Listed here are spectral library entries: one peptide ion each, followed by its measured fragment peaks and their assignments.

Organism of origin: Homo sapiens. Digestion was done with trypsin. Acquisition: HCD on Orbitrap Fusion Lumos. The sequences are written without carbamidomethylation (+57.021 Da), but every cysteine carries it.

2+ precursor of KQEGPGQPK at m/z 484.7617
BEGIN PEAKS
productMz:110.071 abundance:35
productMz:112.087 abundance:8
productMz:115.087 abundance:8
productMz:129.102 abundance:100 label:y1-H2O
productMz:130.086 abundance:11 label:y1-NH3
productMz:136.075 abundance:10
productMz:147.113 abundance:21 label:y1
productMz:157.108 abundance:5
productMz:158.092 abundance:5
productMz:173.128 abundance:7
productMz:175.118 abundance:43
productMz:178.311 abundance:11
productMz:189.087 abundance:6
productMz:216.134 abundance:5
productMz:222.124 abundance:7
productMz:225.098 abundance:9
productMz:226.120 abundance:8
productMz:226.154 abundance:12 label:y2-H2O
productMz:234.144 abundance:18
productMz:240.134 abundance:26 label:b2-NH3
productMz:244.165 abundance:49 label:y2
productMz:249.099 abundance:13
productMz:268.093 abundance:8
productMz:272.172 abundance:9
productMz:283.140 abundance:16
productMz:301.187 abundance:21
productMz:318.669 abundance:6
productMz:331.221 abundance:8
productMz:338.181 abundance:35
productMz:340.163 abundance:9
productMz:358.197 abundance:16
productMz:397.717 abundance:8
productMz:406.231 abundance:27
productMz:415.235 abundance:34
productMz:418.728 abundance:17
productMz:427.241 abundance:63
productMz:427.733 abundance:55
productMz:436.246 abundance:74
productMz:443.216 abundance:16 label:b4
productMz:443.278 abundance:6
productMz:451.196 abundance:9
productMz:453.195 abundance:7
productMz:466.240 abundance:14
productMz:467.228 abundance:12
productMz:469.202 abundance:11
productMz:470.190 abundance:25
productMz:476.234 abundance:8
productMz:517.255 abundance:8
productMz:526.296 abundance:9 label:y5
productMz:541.274 abundance:23
productMz:583.320 abundance:16 label:y6
productMz:597.298 abundance:8 label:b6
productMz:602.199 abundance:9
productMz:614.328 abundance:6
productMz:646.299 abundance:22
productMz:655.351 abundance:12
productMz:697.370 abundance:13
productMz:710.290 abundance:12
productMz:712.364 abundance:28 label:y7
productMz:725.352 abundance:13 label:b7
productMz:745.360 abundance:6
productMz:823.394 abundance:15 label:y8-NH3
productMz:832.375 abundance:15
productMz:840.418 abundance:16 label:y8
END PEAKS
Probability: 99%

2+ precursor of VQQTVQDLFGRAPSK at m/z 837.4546
BEGIN PEAKS
productMz:110.071 abundance:26
productMz:117.102 abundance:19
productMz:120.080 abundance:16 label:imm F
productMz:129.102 abundance:35 label:y1-H2O
productMz:136.075 abundance:21
productMz:147.112 abundance:15 label:y1
productMz:173.092 abundance:10
productMz:173.128 abundance:14 label:TV-CO internal
productMz:175.118 abundance:22
productMz:178.335 abundance:9
productMz:183.149 abundance:10
productMz:185.092 abundance:11 label:PS internal
productMz:201.123 abundance:14 label:TV internal
productMz:211.107 abundance:22 label:b2-NH3
productMz:212.103 abundance:16
productMz:228.134 abundance:63 label:b2
productMz:240.098 abundance:9
productMz:244.092 abundance:14 label:QD internal
productMz:257.124 abundance:12 label:QQ internal
productMz:311.171 abundance:12 label:QTV-H2O internal
productMz:313.187 abundance:9 label:y3-H2O
productMz:315.167 abundance:18
productMz:329.183 abundance:9 label:QTV internal
productMz:331.197 abundance:21 label:y3
productMz:341.145 abundance:12
productMz:356.193 abundance:20 label:b3
productMz:402.236 abundance:11 label:y4
productMz:403.229 abundance:10
productMz:411.182 abundance:22
productMz:422.206 abundance:10
productMz:439.232 abundance:20 label:b4-H2O
productMz:440.215 abundance:11 label:b4-NH3
productMz:457.240 abundance:17 label:b4
productMz:615.358 abundance:40 label:y6
productMz:715.376 abundance:10 label:y13-NH3++
productMz:728.369 abundance:10
productMz:747.416 abundance:10
productMz:756.367 abundance:18
productMz:757.460 abundance:9
productMz:762.427 abundance:44 label:y7
productMz:778.916 abundance:10 label:y14-H2O++
productMz:779.398 abundance:10 label:y14-NH3++
productMz:841.449 abundance:11
productMz:862.424 abundance:9
productMz:869.448 abundance:14
productMz:875.510 abundance:61 label:y8
productMz:877.359 abundance:13
productMz:973.503 abundance:10 label:y9-NH3
productMz:990.532 abundance:61 label:y9
productMz:1014.409 abundance:11
productMz:1036.493 abundance:17
productMz:1100.584 abundance:11 label:y10-H2O
productMz:1101.570 abundance:26 label:y10-NH3
productMz:1118.597 abundance:100 label:y10
productMz:1149.573 abundance:21
productMz:1217.664 abundance:51 label:y11
productMz:1262.626 abundance:13
productMz:1272.666 abundance:11 label:b11
productMz:1301.657 abundance:17
productMz:1318.711 abundance:68 label:y12
productMz:1319.695 abundance:21
productMz:1428.770 abundance:11 label:y13-H2O
productMz:1429.737 abundance:20 label:y13-NH3
productMz:1446.771 abundance:44 label:y13
END PEAKS
Probability: 99%

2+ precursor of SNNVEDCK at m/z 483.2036
BEGIN PEAKS
productMz:110.071 abundance:16
productMz:129.066 abundance:7
productMz:129.102 abundance:92 label:y1-H2O
productMz:130.086 abundance:35 label:y1-NH3
productMz:147.113 abundance:64 label:y1
productMz:167.093 abundance:8
productMz:175.119 abundance:18
productMz:186.123 abundance:7
productMz:195.087 abundance:13
productMz:202.082 abundance:18 label:b2
productMz:204.133 abundance:11
productMz:211.119 abundance:7
productMz:221.103 abundance:6
productMz:226.155 abundance:16
productMz:239.114 abundance:36
productMz:240.097 abundance:19
productMz:240.134 abundance:19
productMz:244.165 abundance:87
productMz:258.144 abundance:16
productMz:283.176 abundance:12
productMz:301.187 abundance:100
productMz:307.144 abundance:19 label:y2
productMz:335.150 abundance:10
productMz:337.188 abundance:9
productMz:353.150 abundance:20
productMz:355.199 abundance:8
productMz:366.194 abundance:6
productMz:370.144 abundance:11
productMz:389.241 abundance:7
productMz:420.706 abundance:7
productMz:421.209 abundance:11
productMz:421.712 abundance:23
productMz:422.167 abundance:7 label:y3
productMz:424.182 abundance:21
productMz:430.214 abundance:7
productMz:430.719 abundance:12
productMz:433.223 abundance:6
productMz:434.223 abundance:8
productMz:442.194 abundance:8
productMz:452.178 abundance:12
productMz:453.181 abundance:13
productMz:470.189 abundance:7
productMz:474.731 abundance:19
productMz:533.204 abundance:9 label:y4-H2O
productMz:535.266 abundance:7
productMz:551.212 abundance:14 label:y4
productMz:562.265 abundance:19
productMz:563.265 abundance:25
productMz:579.288 abundance:7
productMz:580.292 abundance:10
productMz:585.276 abundance:7
productMz:627.255 abundance:15
productMz:650.279 abundance:10 label:y5
productMz:663.325 abundance:12
productMz:690.318 abundance:12
productMz:691.324 abundance:29
productMz:695.332 abundance:15
productMz:710.297 abundance:8
productMz:728.305 abundance:47
productMz:764.322 abundance:9 label:y6
productMz:790.388 abundance:6
productMz:791.385 abundance:16
productMz:792.375 abundance:13
productMz:819.380 abundance:12
END PEAKS
Probability: 99%

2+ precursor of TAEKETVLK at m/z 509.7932
BEGIN PEAKS
productMz:110.063 abundance:5
productMz:110.071 abundance:100
productMz:120.081 abundance:15
productMz:129.066 abundance:4
productMz:129.102 abundance:47 label:y1-H2O
productMz:130.086 abundance:18 label:y1-NH3
productMz:136.076 abundance:11
productMz:145.097 abundance:43 label:a2
productMz:147.113 abundance:26 label:y1
productMz:158.093 abundance:6
productMz:169.133 abundance:3
productMz:173.093 abundance:26 label:b2
productMz:175.119 abundance:27
productMz:178.336 abundance:9
productMz:187.072 abundance:4
productMz:201.124 abundance:4
productMz:212.119 abundance:4
productMz:215.140 abundance:4
productMz:230.151 abundance:8
productMz:240.136 abundance:9
productMz:248.162 abundance:17
productMz:257.141 abundance:35
productMz:260.197 abundance:8 label:y2
productMz:272.137 abundance:8
productMz:272.174 abundance:12
productMz:285.136 abundance:25
productMz:302.135 abundance:4 label:b3
productMz:303.178 abundance:4
productMz:346.177 abundance:5
productMz:347.232 abundance:7
productMz:357.212 abundance:6
productMz:359.235 abundance:4 label:y6++
productMz:361.248 abundance:6
productMz:400.163 abundance:4
productMz:404.503 abundance:3
productMz:414.750 abundance:11 label:y7-H2O++
productMz:459.272 abundance:11 label:y8++
productMz:470.297 abundance:4
productMz:486.260 abundance:5
productMz:489.282 abundance:12
productMz:490.292 abundance:8
productMz:492.271 abundance:14
productMz:537.295 abundance:5
productMz:571.354 abundance:7 label:y5-H2O
productMz:578.295 abundance:5
productMz:589.360 abundance:16 label:y5
productMz:599.350 abundance:6
productMz:618.326 abundance:32
productMz:658.349 abundance:12
productMz:661.326 abundance:3
productMz:680.387 abundance:5
productMz:716.327 abundance:4
productMz:717.462 abundance:16 label:y6
productMz:733.356 abundance:54
productMz:771.430 abundance:6
productMz:778.378 abundance:4
productMz:790.363 abundance:6
productMz:804.405 abundance:4
productMz:828.494 abundance:4 label:y7-H2O
productMz:846.503 abundance:27 label:y7
productMz:862.442 abundance:3
productMz:863.393 abundance:4
productMz:880.425 abundance:64
productMz:917.543 abundance:5 label:y8
END PEAKS
Probability: 95%